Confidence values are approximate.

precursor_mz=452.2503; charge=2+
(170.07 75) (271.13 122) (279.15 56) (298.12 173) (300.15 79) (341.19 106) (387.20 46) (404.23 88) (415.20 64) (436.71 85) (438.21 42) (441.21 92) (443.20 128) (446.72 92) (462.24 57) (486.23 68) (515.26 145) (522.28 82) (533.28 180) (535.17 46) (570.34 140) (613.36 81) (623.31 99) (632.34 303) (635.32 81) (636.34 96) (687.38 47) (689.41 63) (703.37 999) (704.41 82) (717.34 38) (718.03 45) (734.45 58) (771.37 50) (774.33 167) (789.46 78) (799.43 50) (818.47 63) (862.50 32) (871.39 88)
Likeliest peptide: SLAVEWAK - 99%
Modified residues: none | Formula: C42H66N10O12 | Calculated monoisotopic mass: 902.4862 Da | Error: -0.1 ppm | Explained intensity: 45% | Bond coverage: 4 of 7 | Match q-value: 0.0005 | Observed mass: 902.486 Da
Labelled peaks:
(170.07 75)[?] (271.13 122)[?] (279.15 56)[?] (298.12 173)[?] (300.15 79)[int. AVE] (341.19 106)[?] (387.20 46)[y3-NH3] (404.23 88)[y3] (415.20 64)[int. VEW] (436.71 85)[?] (438.21 42)[?] (441.21 92)[?] (443.20 128)[?] (446.72 92)[?] (462.24 57)[?] (486.23 68)[int. AVEW] (515.26 145)[y4-H2O] (522.28 82)[?] (533.28 180)[y4] (535.17 46)[?] (570.34 140)[?] (613.36 81)[?] (623.31 99)[?] (632.34 303)[y5] (635.32 81)[?] (636.34 96)[?] (687.38 47)[?] (689.41 63)[?] (703.37 999)[y6] (704.41 82)[?] (717.34 38)[?] (718.03 45)[?] (734.45 58)[?] (771.37 50)[?] (774.33 167)[?] (789.46 78)[?] (799.43 50)[y7-NH3] (818.47 63)[?] (862.50 32)[?] (871.39 88)[?]

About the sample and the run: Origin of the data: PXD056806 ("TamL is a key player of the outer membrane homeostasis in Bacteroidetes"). Sampled organism(s): Flavobacterium johnsoniae. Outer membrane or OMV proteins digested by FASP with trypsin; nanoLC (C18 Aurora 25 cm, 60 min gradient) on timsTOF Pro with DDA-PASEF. The digestion used trypsin. Recorded on timsTOF Pro.